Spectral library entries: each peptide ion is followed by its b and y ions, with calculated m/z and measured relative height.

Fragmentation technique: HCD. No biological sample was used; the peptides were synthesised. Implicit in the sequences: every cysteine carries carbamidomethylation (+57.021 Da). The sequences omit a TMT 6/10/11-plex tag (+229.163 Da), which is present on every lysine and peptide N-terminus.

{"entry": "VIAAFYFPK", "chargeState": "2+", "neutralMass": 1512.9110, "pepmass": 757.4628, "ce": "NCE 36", "Mz": [329.239,376.276,442.323,473.328,513.360,584.397,620.397,731.465,783.460,894.529,930.529,1001.566,1041.597,1072.603,1185.687], "int": [529,989,290,819,999,240,160,240,190,270,100,90,200,120,180], "label": ["b1","y1","b2","y2","b3","b4","y3","b5","y4","b6","y5","y6","b7","y7","y8"]}

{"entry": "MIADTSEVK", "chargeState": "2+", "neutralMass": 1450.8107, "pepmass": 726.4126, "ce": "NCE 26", "Mz": [361.211,376.276,474.295,475.344,545.332,604.387,660.359,691.419,761.406,792.466,848.439,907.493,977.481,978.531,1076.550,1091.615], "int": [629,480,529,330,260,100,999,210,130,869,70,260,320,529,220,360], "label": ["b1","y1","b2","y2","b3","y3","b4","y4","b5","y5","b6","y6","b7","y7","b8","y8"]}

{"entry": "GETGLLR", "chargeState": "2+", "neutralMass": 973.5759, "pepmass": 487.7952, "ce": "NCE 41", "Mz": [175.119,287.192,288.203,401.287,416.234,458.309,517.282,559.356,574.303,687.387,688.399], "int": [879,70,60,10,160,80,130,240,999,579,130], "label": ["y1","b1","y2","y3","b2","y4","b3","y5","b4","b5","y6"]}

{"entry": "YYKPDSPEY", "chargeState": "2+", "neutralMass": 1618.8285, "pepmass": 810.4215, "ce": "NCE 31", "Mz": [393.234,408.177,495.209,556.297,563.321,606.837,655.363,707.288,719.885,913.555,1064.546,1125.635,1212.667,1227.609], "int": [70,60,30,50,999,110,20,50,160,70,30,60,30,40], "label": ["b1","y3","y4","b2","b5++","b6++","b7++","y6","b8++","b3","y7","b5","b6","y8"]}

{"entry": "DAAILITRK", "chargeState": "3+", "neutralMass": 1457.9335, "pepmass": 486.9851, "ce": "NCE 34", "Mz": [376.276,557.879,600.355,713.440], "int": [666,999,999,666], "label": ["y1","y8++","b4","b5"]}

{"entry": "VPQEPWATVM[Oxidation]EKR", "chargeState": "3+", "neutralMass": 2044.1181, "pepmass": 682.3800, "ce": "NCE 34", "Mz": [175.119,266.692,329.239,532.377,554.350,681.874,683.393,858.951], "int": [88,118,764,29,59,147,999,294], "label": ["y1","y2++","b1","y2","b3","y9++","b4","y12++"]}

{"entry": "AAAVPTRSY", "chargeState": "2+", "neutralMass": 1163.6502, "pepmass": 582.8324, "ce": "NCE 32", "Mz": [182.081,269.113,301.207,372.244,425.214,443.282,448.779,492.295,542.350,623.315,722.383,740.450,793.420,864.457], "int": [60,100,210,150,70,360,430,140,999,250,100,110,160,300], "label": ["y1","y2","b1","b2","y3","b3","b7++","b8++","b4","y5","y6","b6","y7","y8"]}

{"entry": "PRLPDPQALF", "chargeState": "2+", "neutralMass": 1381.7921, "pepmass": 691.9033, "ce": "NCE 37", "Mz": [166.086,279.170,404.748,453.274,483.324,517.303,552.822,575.319,596.408,609.364,693.461,808.488,905.541,1033.599,1104.636], "int": [50,40,999,70,30,569,440,40,20,100,10,470,20,80,90], "label": ["y1","y2","b5++","b6++","b2","b7++","b8++","y5","b3","b9++","b4","b5","b6","b7","b8"]}

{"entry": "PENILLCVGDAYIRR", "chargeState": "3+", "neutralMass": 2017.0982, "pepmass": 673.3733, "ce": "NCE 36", "Mz": [166.114,175.119,222.656,304.187,331.220,339.706,397.219,425.730,444.304,456.266,475.264,555.280,570.308,607.367,611.822,668.364,678.405,683.393,724.906,781.927,793.432,796.477,846.448,850.453,909.561,922.501,949.521,1069.591,1109.552,1168.660,1222.636,1225.681,1335.720,1340.708,1411.745,1687.893], "int": [20,470,20,30,20,999,40,40,30,100,70,60,450,40,60,90,180,679,20,80,50,579,30,170,330,230,70,130,90,20,40,20,20,160,10,10], "label": ["y2++","y1","y3++","y4++","y2","y5++","y6++","y7++","y3","b2","y8++","y9++","b3","y4","y10++","y11++","y5","b4","y12++","y13++","y6","b5","y14++","y7","b6","b14++","y8","b7","y9","b8","y10","b9","y11","b10","b11","b13"]}

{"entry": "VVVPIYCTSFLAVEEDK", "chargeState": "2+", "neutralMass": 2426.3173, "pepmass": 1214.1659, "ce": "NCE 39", "Mz": [329.239,376.276,428.307,491.303,527.375,620.345,624.428,737.512,749.388,848.456,900.576,919.493,1032.578,1179.646,1248.686,1266.678,1367.726,1527.756,1690.820,1900.956], "int": [609,320,999,80,629,110,20,70,120,110,40,100,70,30,20,30,40,20,10,30], "label": ["b1","y1","b2","y2","b3","y3","b4","b5","y4","y5","b6","y6","y7","y8","b9","y9","y10","y11","y12","y14"]}

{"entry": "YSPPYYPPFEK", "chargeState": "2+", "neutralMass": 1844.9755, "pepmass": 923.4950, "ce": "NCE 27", "Mz": [376.276,393.234,423.750,480.266,505.318,577.318,635.339,652.387,683.866,727.382,749.440,837.434,846.492,1000.498,1009.556,1172.619,1269.672,1366.724,1453.756,1470.714], "int": [180,400,60,759,60,30,20,20,659,40,100,140,999,410,110,20,70,230,80,20], "label": ["y1","b1","y5++","b2","y2","b3","y8++","y3","y9++","y10++","y4","b5","y5","b6","y6","y7","y8","y9","y10","b10"]}

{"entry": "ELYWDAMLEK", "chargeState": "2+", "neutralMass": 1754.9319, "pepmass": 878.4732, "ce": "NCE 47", "Mz": [359.213,376.276,472.297,505.318,618.402,635.360,749.443,820.480,821.440,935.507,936.466,1007.504], "int": [999,190,450,90,60,210,30,40,30,30,260,50], "label": ["b1","y1","b2","y2","y3","b3","y4","y5","b4","y6","b5","b6"]}

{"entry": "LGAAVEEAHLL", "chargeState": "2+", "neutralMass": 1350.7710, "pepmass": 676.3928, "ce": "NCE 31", "Mz": [132.102,245.186,343.254,382.245,400.276,453.282,471.313,542.350,554.303,582.325,610.845,641.418,770.461,899.504,970.541,1107.600], "int": [20,50,70,230,40,80,60,120,999,30,320,200,170,380,949,30], "label": ["y1","y2","b1","y3","b2","y4","b3","b4","b9++","y5","b10++","b5","b6","b7","b8","b9"]}